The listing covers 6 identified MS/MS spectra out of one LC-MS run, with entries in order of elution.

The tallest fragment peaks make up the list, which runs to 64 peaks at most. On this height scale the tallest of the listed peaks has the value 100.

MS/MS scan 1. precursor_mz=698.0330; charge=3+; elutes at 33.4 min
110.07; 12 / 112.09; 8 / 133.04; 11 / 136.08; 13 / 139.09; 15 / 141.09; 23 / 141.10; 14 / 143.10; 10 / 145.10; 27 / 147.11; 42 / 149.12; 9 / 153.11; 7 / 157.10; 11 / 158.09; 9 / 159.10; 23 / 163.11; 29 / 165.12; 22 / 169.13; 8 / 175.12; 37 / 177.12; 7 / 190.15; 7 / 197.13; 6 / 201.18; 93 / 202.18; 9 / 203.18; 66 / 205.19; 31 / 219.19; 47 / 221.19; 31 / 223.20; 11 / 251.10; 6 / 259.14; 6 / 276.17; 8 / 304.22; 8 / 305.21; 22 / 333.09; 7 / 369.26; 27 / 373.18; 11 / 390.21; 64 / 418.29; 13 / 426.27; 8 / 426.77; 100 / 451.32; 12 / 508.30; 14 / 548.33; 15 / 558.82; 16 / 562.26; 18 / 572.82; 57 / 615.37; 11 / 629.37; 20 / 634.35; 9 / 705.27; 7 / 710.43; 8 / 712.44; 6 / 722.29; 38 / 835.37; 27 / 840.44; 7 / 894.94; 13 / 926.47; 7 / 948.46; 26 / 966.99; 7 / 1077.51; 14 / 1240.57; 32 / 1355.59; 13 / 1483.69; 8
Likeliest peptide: (itraq8)-K(itraq8)DYELLC(cam)GDNTR (99%)
Explained intensity: 44%
Explained peaks: 112.09 imm(R-NH3), 133.04 imm(C(cam)), 136.08 imm(Y), 158.09 y1-NH3, 175.12 y1, 259.14 y2-NH3, 276.17 y2, 333.09 int(C(cam)GD), 369.26 b1^2, 373.18 y3-NH3, 390.21 y3, 426.77 b2^2, 508.30 b3^2, 562.26 y5, 572.82 b4^2, 629.37 b5^2, 705.27 y6-NH3, 722.29 y6, 835.37 y7, 948.46 y8, 1077.51 y9, 1240.57 y10, 1355.59 y11

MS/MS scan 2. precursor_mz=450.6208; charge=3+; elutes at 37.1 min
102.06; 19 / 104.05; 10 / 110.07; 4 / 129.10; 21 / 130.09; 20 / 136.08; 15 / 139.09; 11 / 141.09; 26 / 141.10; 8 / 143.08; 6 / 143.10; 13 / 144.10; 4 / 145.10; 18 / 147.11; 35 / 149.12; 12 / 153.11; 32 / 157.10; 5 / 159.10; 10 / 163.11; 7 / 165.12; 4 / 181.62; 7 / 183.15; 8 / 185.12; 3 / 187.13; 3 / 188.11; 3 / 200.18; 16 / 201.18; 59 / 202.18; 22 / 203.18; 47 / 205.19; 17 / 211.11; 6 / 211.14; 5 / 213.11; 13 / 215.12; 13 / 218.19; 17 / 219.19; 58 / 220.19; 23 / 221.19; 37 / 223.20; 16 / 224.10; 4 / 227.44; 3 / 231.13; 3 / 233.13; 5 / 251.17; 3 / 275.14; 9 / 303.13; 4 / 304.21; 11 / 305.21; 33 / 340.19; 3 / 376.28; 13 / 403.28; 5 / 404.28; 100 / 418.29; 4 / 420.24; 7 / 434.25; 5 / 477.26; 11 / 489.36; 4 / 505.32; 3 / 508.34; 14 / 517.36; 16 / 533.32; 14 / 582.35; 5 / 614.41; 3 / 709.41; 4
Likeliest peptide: (itraq8)-VPLEVGK(itraq8) (85%)
Explained intensity: 17%
Explained peaks: 102.06 imm(E), 304.21 y3^2, 376.28 a1, 404.28 b1, 508.34 y2, 614.41 b3

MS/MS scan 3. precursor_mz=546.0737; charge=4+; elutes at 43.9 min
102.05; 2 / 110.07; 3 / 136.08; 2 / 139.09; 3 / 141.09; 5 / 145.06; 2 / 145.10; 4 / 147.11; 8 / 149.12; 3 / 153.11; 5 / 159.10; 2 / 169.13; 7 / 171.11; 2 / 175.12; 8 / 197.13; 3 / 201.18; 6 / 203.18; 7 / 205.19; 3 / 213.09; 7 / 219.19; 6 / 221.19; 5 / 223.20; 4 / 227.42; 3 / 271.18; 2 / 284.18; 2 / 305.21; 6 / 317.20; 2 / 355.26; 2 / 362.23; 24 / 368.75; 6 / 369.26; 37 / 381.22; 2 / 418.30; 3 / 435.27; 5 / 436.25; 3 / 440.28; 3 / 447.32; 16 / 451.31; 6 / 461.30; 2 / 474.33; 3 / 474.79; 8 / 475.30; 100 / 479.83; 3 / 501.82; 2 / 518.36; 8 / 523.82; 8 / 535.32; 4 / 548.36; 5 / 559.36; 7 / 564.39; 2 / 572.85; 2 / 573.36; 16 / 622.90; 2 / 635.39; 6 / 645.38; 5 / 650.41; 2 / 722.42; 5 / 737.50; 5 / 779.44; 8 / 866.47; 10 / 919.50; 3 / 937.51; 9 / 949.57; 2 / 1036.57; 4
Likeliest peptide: (itraq8)-K(itraq8)PDPVVASGSSLFLR (99%)
Explained intensity: 56% | Protein: Metalloendopeptidase (TLL2, A0A452DUH1) | Taxon: Capra hircus
Explained peaks: 145.06 int(SG), 169.13 int(PV-CO), 171.11 int(VA), 175.12 y1, 197.13 int(PV), 213.09 int(PD), 271.18 y2-NH3, 369.26 b1^2, 381.22 y7-H2O^2, 435.27 y3, 475.30 b3^2, 523.82 b4^2, 548.36 y4, 573.36 b5^2, 622.90 b6^2, 635.39 y5, 722.42 y6, 737.50 b1, 779.44 y7, 866.47 y8, 919.50 y9-H2O, 937.51 y9, 1036.57 y10

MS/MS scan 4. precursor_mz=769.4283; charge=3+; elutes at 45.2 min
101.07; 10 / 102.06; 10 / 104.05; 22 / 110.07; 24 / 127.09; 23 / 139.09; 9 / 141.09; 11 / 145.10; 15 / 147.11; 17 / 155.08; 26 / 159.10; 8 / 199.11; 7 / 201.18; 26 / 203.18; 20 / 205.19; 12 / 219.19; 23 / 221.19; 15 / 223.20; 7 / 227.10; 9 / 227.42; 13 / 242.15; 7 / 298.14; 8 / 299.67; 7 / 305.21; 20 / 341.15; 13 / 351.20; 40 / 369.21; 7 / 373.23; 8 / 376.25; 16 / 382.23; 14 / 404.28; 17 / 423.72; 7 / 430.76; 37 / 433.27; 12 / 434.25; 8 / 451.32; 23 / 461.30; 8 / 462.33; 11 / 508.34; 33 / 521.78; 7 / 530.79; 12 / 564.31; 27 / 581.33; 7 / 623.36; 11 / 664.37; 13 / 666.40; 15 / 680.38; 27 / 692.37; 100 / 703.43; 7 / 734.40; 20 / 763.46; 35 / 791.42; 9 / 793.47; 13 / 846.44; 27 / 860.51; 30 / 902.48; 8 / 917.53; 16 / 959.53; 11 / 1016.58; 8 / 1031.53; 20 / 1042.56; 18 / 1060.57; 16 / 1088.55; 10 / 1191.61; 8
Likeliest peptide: (itraq8)-AGMQPGLTMVVGPPGTGK(itraq8) (99%)
Explained intensity: 53%
Explained peaks: 101.07 imm(Q), 104.05 imm(M), 127.09 int(PG-CO), 155.08 int(PG), 305.21 tag ion, 369.21 int(PGLT), 373.23 y5-H2O^2, 376.25 b1, 382.23 y5^2, 430.76 y6^2, 433.27 b2, 451.32 y1, 508.34 y2, 564.31 b3, 664.37 a4, 666.40 y4, 692.37 b4, 763.46 y5, 846.44 b6, 860.51 y6, 917.53 y7, 959.53 b7, 1042.56 b8-H2O, 1060.57 b8, 1191.61 b9

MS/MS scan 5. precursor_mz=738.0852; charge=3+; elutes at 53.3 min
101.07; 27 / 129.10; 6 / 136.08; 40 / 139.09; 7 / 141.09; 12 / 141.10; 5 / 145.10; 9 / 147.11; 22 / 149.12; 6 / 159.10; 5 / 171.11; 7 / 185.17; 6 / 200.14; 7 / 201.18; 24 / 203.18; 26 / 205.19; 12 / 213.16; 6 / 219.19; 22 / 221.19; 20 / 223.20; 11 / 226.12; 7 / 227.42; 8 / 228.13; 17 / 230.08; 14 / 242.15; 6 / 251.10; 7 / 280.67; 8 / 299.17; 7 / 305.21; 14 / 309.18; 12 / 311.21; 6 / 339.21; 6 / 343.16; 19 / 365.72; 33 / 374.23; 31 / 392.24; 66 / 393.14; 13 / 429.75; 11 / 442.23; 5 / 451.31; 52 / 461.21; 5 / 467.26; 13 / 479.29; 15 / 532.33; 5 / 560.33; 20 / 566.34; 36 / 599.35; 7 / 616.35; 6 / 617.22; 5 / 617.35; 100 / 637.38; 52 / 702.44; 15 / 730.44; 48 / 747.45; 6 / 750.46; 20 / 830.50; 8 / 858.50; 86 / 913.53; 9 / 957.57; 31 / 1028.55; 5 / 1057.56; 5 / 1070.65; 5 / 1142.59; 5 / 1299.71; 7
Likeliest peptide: (itraq8)-SPAGLQVLNDYLADK(itraq8) (99%)
Explained intensity: 67%
Explained peaks: 101.07 imm(Q), 136.08 imm(Y), 171.11 int(GL), 185.17 int(VL-CO), 200.14 int(QV-CO), 213.16 int(VL), 226.12 int(PAG), 228.13 int(QV), 230.08 int(ND), 242.15 int(LQ), 305.21 tag ion, 343.16 int(LND), 392.24 b1, 451.31 y1, 467.26 int(PAGLQ), 560.33 b3, 566.34 y2, 599.35 b4-H2O, 617.35 b4, 637.38 y3, 702.44 a5, 730.44 b5, 750.46 y4, 830.50 a6, 858.50 b6, 913.53 y5, 957.57 b7, 1028.55 y6, 1070.65 b8, 1142.59 y7, 1299.71 b10

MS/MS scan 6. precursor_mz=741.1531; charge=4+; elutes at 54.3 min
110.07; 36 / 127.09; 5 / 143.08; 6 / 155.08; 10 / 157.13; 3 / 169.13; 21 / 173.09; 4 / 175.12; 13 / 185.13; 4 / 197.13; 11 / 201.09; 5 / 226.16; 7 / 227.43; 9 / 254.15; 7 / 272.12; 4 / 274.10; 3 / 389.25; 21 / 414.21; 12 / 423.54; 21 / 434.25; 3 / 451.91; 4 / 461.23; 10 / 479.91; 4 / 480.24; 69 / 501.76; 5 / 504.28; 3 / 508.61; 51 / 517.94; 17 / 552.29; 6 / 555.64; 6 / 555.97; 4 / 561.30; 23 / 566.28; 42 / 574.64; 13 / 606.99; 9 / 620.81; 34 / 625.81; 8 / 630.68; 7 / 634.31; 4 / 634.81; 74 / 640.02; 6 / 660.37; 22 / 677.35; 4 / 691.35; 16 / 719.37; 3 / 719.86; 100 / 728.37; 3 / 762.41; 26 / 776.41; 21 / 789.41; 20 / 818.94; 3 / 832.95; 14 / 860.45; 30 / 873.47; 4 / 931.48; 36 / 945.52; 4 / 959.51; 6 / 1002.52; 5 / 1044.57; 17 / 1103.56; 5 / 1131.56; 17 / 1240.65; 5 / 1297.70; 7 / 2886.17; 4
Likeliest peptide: (itraq8)-ERGPEEEHLGILGPVIAAEVGDTIR (99%)
Explained intensity: 80%
Explained peaks: 110.07 imm(H), 127.09 int(GP-CO), 143.08 int(AA), 155.08 int(GP), 157.13 int(IA-CO), 169.13 int(PV-CO), 173.09 int(AE-CO), 175.12 y1, 185.13 int(IA), 197.13 int(PV), 201.09 int(AE), 254.15 int(GPV), 272.12 int(AAE), 274.10 int(GDT), 389.25 y3, 423.54 b8^3, 434.25 b1, 461.23 b9^3, 480.24 b10^3, 501.76 b6^2, 504.28 y4, 517.94 b11^3, 555.64 b12^3, 561.30 y5, 566.28 b7^2, 574.64 b13^3, 606.99 b14^3, 625.81 b8-H2O^2, 634.81 b8^2, 640.02 b15^3, 660.37 y6, 691.35 b9^2, 719.86 b10^2, 776.41 b11^2, 789.41 y7, 832.95 b12^2, 860.45 y8, 873.47 b5, 931.48 y9, 959.51 b15^2, 1002.52 b6, 1044.57 y10, 1103.56 a7, 1131.56 b7, 1297.70 y13

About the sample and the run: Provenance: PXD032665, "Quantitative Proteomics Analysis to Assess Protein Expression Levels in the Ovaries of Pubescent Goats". Material from Capra hircus was analysed. Recorded for this sample: strain: Anhui white goat; material: ovary; itraq mix: prepubertal and pubertal ovaries. The peptides come from proteins digested with trypsin. Which instrument? Q Exactive HF.